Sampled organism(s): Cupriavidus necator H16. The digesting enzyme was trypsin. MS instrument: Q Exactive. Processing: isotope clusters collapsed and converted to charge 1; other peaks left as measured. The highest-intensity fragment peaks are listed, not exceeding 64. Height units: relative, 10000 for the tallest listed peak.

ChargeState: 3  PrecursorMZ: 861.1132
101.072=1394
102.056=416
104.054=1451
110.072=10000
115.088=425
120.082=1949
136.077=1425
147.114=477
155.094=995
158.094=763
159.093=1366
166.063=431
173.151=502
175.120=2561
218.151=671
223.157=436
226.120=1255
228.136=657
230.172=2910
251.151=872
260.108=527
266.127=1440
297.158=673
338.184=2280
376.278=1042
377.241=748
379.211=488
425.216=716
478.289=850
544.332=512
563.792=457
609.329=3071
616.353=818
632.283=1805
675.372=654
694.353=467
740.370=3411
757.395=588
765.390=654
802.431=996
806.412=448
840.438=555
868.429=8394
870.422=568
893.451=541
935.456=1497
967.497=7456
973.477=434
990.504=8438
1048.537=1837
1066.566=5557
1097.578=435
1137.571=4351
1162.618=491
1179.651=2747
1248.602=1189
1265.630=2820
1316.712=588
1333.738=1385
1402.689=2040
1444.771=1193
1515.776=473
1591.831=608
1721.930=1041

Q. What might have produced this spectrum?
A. {"(tmt)-FTMMQVVLHQFPQAQVEYR": 0.99}

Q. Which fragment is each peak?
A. y1 = 175.120, y2 = 338.184, y5 = 694.353, y6 = 765.390, y7 = 893.451, y8 = 990.504, y9 = 1137.571, y10 = 1265.630, y11 = 1402.689, y12 = 1515.776, b1 = 377.241, b2 = 478.289, b3 = 609.329, b4 = 740.370, b5 = 868.429, b6 = 967.497, b7 = 1066.566, b8 = 1179.651, b9 = 1316.712, b10 = 1444.771, b11 = 1591.831, y1-NH3 = 158.094, y8-NH3 = 973.477, y10-NH3 = 1248.602, b8-NH3 = 1162.618, a5 = 840.438, LH-CO internal = 223.157, PQ internal = 226.120, QV internal = 228.136, LH internal = 251.151, MQ internal = 260.108, HQ internal = 266.127, PQA internal = 297.158, LHQ internal = 379.211, PQAQ internal = 425.216, immonium Q = 101.072, immonium E = 102.056, immonium M = 104.054, immonium H = 110.072, immonium F = 120.082, immonium Y = 136.077, whole tag = 230.172

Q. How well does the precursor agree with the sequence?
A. Calculated m/z 861.1134 implies an error of -0.2 ppm.

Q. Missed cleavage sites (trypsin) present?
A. Missed cleavages: none.

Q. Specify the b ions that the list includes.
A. b1, b2, b3, b4, b5, b6, b7, b8, b9, b10 and b11.